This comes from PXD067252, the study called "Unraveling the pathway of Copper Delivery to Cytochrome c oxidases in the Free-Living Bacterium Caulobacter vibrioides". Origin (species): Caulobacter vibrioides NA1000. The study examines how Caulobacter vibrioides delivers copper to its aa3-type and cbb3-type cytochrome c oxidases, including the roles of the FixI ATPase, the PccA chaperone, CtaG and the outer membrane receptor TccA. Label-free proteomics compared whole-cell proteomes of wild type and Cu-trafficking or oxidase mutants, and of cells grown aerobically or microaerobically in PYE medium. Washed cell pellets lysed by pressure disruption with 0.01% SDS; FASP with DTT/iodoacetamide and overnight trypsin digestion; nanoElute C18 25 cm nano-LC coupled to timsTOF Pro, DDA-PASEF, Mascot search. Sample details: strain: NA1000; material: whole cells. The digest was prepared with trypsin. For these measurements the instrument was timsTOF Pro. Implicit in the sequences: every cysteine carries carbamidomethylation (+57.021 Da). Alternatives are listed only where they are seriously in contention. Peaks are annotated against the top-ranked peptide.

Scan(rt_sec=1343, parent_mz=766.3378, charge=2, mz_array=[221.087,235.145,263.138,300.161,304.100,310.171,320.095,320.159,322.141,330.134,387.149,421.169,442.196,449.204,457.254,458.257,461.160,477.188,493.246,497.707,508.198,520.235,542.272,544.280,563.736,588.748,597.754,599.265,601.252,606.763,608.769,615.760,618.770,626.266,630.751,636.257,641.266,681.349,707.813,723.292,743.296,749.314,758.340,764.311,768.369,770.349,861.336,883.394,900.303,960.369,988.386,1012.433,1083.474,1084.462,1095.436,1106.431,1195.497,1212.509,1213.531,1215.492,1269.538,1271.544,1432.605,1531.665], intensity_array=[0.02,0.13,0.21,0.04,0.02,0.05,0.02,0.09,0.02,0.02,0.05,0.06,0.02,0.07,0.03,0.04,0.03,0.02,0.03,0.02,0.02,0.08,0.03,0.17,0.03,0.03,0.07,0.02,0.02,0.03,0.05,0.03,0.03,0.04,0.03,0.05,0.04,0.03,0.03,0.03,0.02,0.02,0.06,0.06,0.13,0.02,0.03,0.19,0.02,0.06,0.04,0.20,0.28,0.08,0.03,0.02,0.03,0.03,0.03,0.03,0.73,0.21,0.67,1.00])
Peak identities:
m/z 310.171: y2
m/z 544.280: y4
m/z 681.349: y5
m/z 768.369: y6
m/z 883.394: y7
m/z 442.196: y7^2+
m/z 1012.433: y8
m/z 1083.474: y9
m/z 1212.509: y10
m/z 606.763: y10^2+
m/z 1269.538: y11
m/z 1432.605: y12
m/z 263.138: b2
m/z 320.159: b3
m/z 449.204: b4
m/z 520.235: b5
m/z 764.311: b7
m/z 988.386: b9
m/z 1195.497: y10-NH3
m/z 597.754: y10-H2O^2+
m/z 626.266: y11-H2O^2+
m/z 235.145: a2
m/z 1531.665: prec
m/z 387.149: internal GEAE
m/z 421.169: internal YGEA
Leading candidate: VYGEAEDSHSFYK (confidence 99%)
Mods: none
Molecular formula: C69H94N16O24
Matched intensity: 76%
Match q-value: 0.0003
Species: Caulobacter vibrioides
Peptide ends: one end was not made by the enzyme
Order not shown by the fragments: S10-F11, Y12-K13